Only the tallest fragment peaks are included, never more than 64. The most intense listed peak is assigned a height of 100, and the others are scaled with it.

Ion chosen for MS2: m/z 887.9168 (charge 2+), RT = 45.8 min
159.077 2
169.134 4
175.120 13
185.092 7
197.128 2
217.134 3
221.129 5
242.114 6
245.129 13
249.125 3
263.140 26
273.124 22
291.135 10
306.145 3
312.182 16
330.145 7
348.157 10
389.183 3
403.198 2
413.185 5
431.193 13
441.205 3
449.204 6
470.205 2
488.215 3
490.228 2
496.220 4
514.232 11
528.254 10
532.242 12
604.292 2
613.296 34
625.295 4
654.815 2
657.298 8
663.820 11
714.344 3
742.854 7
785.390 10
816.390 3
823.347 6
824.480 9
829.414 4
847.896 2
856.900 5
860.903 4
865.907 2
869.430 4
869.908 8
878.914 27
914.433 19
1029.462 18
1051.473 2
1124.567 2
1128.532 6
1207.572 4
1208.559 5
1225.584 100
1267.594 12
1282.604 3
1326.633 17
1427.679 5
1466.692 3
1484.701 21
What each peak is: 159.077 = internal GT; 169.134 = internal PV-CO; 175.120 = y1; 197.128 = internal PV; 263.140 = a2; 273.124 = b2-H2O; 291.135 = b2; 306.145 = internal FGT; 312.182 = y2; 330.145 = b3-H2O; 348.157 = b3; 431.193 = b4-H2O; 449.204 = b4; 528.254 = y4; 532.242 = b5-H2O; 604.292 = y10-H2O^2+; 613.296 = y10^2+; 654.815 = y11-H2O^2+; 657.298 = y5; 663.820 = y11^2+; 714.344 = y12^2+; 742.854 = y13^2+; 785.390 = y6; 816.390 = y14^2+; 878.914 = parent-H2O^2+; 914.433 = y7; 1029.462 = y8; 1128.532 = y9; 1207.572 = y10-H2O; 1208.559 = y10-NH3; 1225.584 = y10; 1326.633 = y11; 1427.679 = y12; 1466.692 = y13-H2O; 1484.701 = y13
Proposed sequence: [Acetyl]-TFGTTPVDEKESEHR
Confidence: 75%
Other contenders: none in contention

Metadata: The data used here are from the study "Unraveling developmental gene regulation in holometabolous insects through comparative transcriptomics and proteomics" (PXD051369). The origin of the sample is Bombyx mori. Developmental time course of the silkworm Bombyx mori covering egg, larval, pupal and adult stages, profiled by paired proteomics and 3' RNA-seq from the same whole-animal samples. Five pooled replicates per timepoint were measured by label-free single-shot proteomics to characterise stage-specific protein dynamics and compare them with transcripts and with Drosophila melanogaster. Sample details: material: whole animal; time: pupa, day 3 post-pupation; stage: pupa. Digestion was done with trypsin. Fragmentation: HCD; instrument: Orbitrap Exploris 480.